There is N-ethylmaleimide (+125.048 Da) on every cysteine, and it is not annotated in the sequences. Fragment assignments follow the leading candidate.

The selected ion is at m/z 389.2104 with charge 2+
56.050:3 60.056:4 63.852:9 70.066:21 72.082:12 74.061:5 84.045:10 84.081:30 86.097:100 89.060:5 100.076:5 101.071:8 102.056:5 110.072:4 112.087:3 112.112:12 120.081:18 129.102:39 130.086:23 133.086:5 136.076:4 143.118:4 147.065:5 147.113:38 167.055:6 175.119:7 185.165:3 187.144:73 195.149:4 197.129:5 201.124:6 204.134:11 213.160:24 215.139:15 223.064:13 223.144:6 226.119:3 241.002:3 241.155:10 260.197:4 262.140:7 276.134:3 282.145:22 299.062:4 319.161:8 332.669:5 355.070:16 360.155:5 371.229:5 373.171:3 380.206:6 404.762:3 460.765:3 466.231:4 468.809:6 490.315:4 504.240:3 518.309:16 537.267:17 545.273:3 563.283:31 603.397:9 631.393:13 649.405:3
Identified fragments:
y1	147.113
y2	204.134
y3	319.161
y4	466.231
y5	563.283
y5^2	282.145
b2	215.139
y1-H2O	129.102
y1-NH3	130.086
y5-H2O	545.273
b2-H2O	197.129
a1	74.061
a2	187.144
prec-H2O^2	380.206
int PFD	360.155
imm P	70.066
imm K-NH3	84.081
imm L/I	86.097
imm F	120.081
Sequence: TLPFDGK
Estimated confidence: high, 98%
Next best: n/a
PTMs: none; Source protein: Lethal(2) giant larvae protein (l(2)gl, P08111); Position in protein: 121-127; Taxon: Drosophila melanogaster; Measured neutral mass: 776.406 Da

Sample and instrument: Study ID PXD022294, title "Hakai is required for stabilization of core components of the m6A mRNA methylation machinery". Species sampled: Drosophila melanogaster. Sample conditions: strain: S2R+; material: cells; genotype: control knockdown (lacZ dsRNA). Digestion of the proteins employed trypsin. Spectra were acquired by HCD fragmentation; the instrument was Q Exactive Plus.